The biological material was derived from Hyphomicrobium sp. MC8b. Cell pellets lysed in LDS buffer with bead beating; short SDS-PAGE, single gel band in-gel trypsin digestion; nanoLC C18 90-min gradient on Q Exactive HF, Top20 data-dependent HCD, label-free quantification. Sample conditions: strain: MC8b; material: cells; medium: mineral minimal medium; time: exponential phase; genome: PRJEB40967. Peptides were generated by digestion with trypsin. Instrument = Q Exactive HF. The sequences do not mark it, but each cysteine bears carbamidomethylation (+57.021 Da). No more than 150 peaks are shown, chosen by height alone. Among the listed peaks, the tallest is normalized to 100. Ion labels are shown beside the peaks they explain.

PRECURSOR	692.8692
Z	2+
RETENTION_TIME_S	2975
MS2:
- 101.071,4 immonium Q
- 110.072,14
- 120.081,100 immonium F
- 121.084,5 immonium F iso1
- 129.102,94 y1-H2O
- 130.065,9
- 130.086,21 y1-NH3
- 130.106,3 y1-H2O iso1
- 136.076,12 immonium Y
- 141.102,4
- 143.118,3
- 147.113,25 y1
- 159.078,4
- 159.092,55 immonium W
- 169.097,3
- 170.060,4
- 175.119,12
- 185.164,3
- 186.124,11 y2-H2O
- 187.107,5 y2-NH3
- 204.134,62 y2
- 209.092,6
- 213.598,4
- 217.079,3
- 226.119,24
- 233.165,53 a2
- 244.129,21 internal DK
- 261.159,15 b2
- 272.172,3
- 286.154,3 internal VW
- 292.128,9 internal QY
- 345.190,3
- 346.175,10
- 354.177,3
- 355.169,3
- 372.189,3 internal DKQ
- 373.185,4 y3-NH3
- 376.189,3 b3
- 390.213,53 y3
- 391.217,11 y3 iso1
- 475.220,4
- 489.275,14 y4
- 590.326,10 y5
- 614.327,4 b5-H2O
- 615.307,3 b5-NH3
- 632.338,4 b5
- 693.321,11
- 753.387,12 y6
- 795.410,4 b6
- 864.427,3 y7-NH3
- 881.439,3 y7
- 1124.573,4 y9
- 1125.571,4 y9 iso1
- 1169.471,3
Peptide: FLDKQYTVWGK (0.99)
PTMs: none; Calculated monoisotopic mass: 1383.7187 Da; Mass error: +3.7 ppm; Cleavages seen: 9 of 10; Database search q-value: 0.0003; Neutral mass: 1383.724 Da